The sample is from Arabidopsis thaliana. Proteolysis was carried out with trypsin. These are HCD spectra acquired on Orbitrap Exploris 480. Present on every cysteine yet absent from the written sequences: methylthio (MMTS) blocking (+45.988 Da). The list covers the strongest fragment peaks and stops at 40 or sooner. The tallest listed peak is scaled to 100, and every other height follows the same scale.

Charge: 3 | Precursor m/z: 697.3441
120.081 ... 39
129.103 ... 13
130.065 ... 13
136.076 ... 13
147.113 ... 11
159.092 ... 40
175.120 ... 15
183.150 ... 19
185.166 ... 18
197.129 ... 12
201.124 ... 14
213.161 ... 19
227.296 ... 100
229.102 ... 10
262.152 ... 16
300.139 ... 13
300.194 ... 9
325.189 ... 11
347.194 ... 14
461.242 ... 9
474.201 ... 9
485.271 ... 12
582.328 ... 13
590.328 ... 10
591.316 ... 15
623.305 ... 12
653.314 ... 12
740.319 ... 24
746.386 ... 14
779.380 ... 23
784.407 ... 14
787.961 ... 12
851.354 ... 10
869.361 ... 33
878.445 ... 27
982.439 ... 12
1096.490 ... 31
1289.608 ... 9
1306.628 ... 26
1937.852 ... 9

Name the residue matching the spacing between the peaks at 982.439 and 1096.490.
gap=114.051; residue=asparagine (N); residue mass=114.043

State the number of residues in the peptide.
19 amino acid residues.

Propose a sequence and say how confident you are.
VLSANPMAPLNIECLMAEK (99%)

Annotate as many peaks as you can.
| m/z | ion |
|---|---|
| 147.113 | y1 |
| 347.194 | y3 |
| 591.316 | y5 |
| 740.319 | y6 |
| 869.361 | y7 |
| 982.439 | y8 |
| 1096.490 | y9 |
| 1306.628 | y11 |
| 213.161 | b2 |
| 300.194 | b3 |
| 485.271 | b5 |
| 582.328 | b6 |
| 784.407 | b8 |
| 129.103 | y1-H2O |
| 851.354 | y7-H2O |
| 1289.608 | y11-NH3 |
| 185.166 | a2 |
| 300.139 | internal PMA |
| 325.189 | internal PLN |

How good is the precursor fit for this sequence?
The calculated value is m/z 697.3433, and the resulting error is +1.2 ppm.

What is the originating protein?
Heat shock 70 kDa protein 15 (HSP70-15, F4HQD4), residues 274 to 292; number of other genes with the same peptide: 1.

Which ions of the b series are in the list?
b2, b3, b5, b6 and b8.